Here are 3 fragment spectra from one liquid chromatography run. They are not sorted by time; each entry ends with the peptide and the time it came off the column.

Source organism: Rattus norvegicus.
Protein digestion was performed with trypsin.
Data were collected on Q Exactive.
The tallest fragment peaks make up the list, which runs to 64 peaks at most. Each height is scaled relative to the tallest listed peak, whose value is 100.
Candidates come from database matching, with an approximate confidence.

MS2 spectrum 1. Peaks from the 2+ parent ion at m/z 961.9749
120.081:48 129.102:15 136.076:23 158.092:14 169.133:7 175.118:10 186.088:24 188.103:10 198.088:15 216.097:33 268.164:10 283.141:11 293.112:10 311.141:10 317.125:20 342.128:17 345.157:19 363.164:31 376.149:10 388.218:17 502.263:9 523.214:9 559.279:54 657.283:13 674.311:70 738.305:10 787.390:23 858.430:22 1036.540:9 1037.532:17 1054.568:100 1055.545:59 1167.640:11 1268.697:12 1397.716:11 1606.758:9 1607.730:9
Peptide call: NTFYETLPVAIN[Deamidated]GNGPSK (probable)
Labelled peaks: 388.218 = y4; 502.263 = y5; 559.279 = y6; 674.311 = y7; 787.390 = y8; 858.430 = y9; 1054.568 = y11; 1167.640 = y12; 1268.697 = y13; 1397.716 = y14; 216.097 = b2; 363.164 = b3; 129.102 = y1-18; 657.283 = y7-17; 1036.540 = y11-18; 1037.532 = y11-17; 198.088 = b2-18; 345.157 = b3-18; 738.305 = b6-18; 188.103 = a2; 268.164 = int PVA; 293.112 = int YE; 120.081 = Imm-F; 136.076 = Imm-Y
Elution time: 86.9 minutes

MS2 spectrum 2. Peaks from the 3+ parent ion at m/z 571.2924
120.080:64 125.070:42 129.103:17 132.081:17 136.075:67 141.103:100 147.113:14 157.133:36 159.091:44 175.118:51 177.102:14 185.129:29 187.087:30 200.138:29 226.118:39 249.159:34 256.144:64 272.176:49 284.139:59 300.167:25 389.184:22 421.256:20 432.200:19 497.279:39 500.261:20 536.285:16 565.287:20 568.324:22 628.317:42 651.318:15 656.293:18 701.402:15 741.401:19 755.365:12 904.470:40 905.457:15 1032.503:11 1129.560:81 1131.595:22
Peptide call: LWPWPQYIQTSHR (secure)
Labelled peaks: 175.118 = y1; 500.261 = y4; 628.317 = y5; 741.401 = y6; 904.470 = y7; 1032.503 = y8; 1129.560 = y9; 565.287 = y9(2+); 300.167 = b2; 272.176 = a2; 136.075 = Imm-Y; 159.091 = Imm-W
Elution time: 92.0 minutes

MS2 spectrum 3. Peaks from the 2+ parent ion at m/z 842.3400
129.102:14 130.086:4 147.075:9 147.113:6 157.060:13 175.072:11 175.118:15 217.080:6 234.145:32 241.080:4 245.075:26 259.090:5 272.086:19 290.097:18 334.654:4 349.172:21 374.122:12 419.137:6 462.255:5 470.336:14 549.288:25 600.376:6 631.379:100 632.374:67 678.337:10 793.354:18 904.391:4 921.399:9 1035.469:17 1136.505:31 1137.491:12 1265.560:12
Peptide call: SSDEETNQDESLDSK (secure)
Labelled peaks: 147.113 = y1; 234.145 = y2; 349.172 = y3; 462.255 = y4; 549.288 = y5; 678.337 = y6; 793.354 = y7; 921.399 = y8; 1035.469 = y9; 1136.505 = y10; 1265.560 = y11; 175.072 = b2; 290.097 = b3; 419.137 = b4; 129.102 = y1-18; 130.086 = y1-17; 904.391 = y8-17; 157.060 = b2-18; 272.086 = b3-18; 147.075 = a2; 217.080 = int ES; 241.080 = int EE-18; 245.075 = int DE; 259.090 = int EE; 374.122 = int DEE
Elution time: 32.6 minutes